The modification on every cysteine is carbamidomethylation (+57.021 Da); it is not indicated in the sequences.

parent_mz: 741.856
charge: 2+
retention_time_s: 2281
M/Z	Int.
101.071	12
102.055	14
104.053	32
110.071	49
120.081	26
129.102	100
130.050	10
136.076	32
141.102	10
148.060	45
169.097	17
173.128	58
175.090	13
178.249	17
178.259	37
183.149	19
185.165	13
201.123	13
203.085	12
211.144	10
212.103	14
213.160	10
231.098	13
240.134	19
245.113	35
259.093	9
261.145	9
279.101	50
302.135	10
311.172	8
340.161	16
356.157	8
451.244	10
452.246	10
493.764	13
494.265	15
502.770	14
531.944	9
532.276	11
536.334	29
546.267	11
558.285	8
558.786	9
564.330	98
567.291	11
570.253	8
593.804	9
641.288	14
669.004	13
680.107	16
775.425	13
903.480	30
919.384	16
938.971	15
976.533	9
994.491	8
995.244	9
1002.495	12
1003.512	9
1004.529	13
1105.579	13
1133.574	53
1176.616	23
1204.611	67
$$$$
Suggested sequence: FRFIPNQTEAME
ID confidence: 0.99
Close rivals: none
Modifications: none
Molecular formula: C66H99N17O20S
Calculated mass: 1481.6973 Da
Intensity explained: 58%
Order not shown by the fragments: F1-F3, P5-N6
Fragment ions: y1 +E (148.060), y2 +M (279.101), y8 (919.384), b3 +FRF (451.244), b4 +I (564.330), b6 +PN (775.425), b7 +Q (903.480), b7^2 (452.246), b8 +T (1004.529), b8^2 (502.770), b9 +E (1133.574), b9^2 (567.291), b10 +A (1204.611), y1-H2O (130.050), b8-H2O^2 (493.764), b9-H2O^2 (558.285), b10-H2O^2 (593.804), a4 (536.334), a8 (976.533), a9 (1105.579), a10 (1176.616), int(AM-CO) (175.090), int(IP-CO) (183.149), int(AM) (203.085), int(IP) (211.144), int(PN) (212.103), int(TE) (231.098), int(TEA) (302.135), int(PNQ) (340.161), int(PNQTE) (570.253), int(PNQTEA) (641.288), imm(Q) (101.071), imm(E) (102.055), imm(M) (104.053), imm(F) (120.081), b8-H2O^2 13C (494.265), b9-H2O^2 13C (558.786)

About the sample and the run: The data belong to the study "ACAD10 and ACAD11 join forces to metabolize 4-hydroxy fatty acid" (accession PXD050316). Organism: Homo sapiens. Sample details: material: cell lysate affinity pull-down; extract: anti-HA pull-down. Enzyme: Glu-C. MS2 spectra: HCD, acquired on Orbitrap Fusion Lumos.